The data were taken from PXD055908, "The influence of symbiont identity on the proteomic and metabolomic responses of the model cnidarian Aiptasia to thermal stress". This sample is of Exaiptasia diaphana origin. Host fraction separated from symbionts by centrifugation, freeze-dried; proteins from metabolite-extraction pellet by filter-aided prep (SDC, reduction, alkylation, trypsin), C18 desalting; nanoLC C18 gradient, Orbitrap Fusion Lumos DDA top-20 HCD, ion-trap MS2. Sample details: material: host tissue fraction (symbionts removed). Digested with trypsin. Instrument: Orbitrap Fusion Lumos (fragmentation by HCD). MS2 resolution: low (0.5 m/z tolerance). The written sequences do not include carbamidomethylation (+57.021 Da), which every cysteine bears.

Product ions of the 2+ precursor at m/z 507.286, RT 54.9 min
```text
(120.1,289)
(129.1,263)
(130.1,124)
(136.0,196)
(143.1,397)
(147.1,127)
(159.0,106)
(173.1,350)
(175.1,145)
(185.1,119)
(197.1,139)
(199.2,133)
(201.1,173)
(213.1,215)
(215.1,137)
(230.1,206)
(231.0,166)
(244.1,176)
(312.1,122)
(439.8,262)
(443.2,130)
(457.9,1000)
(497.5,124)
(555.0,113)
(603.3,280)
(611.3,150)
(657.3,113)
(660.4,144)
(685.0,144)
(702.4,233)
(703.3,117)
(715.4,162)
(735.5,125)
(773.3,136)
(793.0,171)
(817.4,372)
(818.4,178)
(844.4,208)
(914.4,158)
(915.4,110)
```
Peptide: VPDVTDVIR
Conf.: 98%
Also possible: none
Modified residues: none
Formula: C44H76N12O15
Theoretical neutral mass: 1012.5553 Da
Backbone bonds with an ion: 5 of 8
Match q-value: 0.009
Source protein: Uncharacterized protein (A0A913WSK1)
Order not shown by the fragments: T5-I8
Annotated peaks:
```text
(120.1,289) = unassigned
(129.1,263) = unassigned
(130.1,124) = unassigned
(136.0,196) = unassigned
(143.1,397) = unassigned
(147.1,127) = unassigned
(159.0,106) = unassigned
(173.1,350) = unassigned
(175.1,145) = y1
(185.1,119) = unassigned
(197.1,139) = b2
(199.2,133) = unassigned
(201.1,173) = unassigned
(213.1,215) = unassigned
(215.1,137) = unassigned
(230.1,206) = unassigned
(231.0,166) = unassigned
(244.1,176) = unassigned
(312.1,122) = b3
(439.8,262) = unassigned
(443.2,130) = unassigned
(457.9,1000) = y8²⁺
(497.5,124) = unassigned
(555.0,113) = unassigned
(603.3,280) = y5
(611.3,150) = unassigned
(657.3,113) = unassigned
(660.4,144) = unassigned
(685.0,144) = unassigned
(702.4,233) = y6
(703.3,117) = y6 iso1
(715.4,162) = unassigned
(735.5,125) = unassigned
(773.3,136) = unassigned
(793.0,171) = unassigned
(817.4,372) = y7
(818.4,178) = y7 iso1
(844.4,208) = unassigned
(914.4,158) = y8
(915.4,110) = y8 iso1
```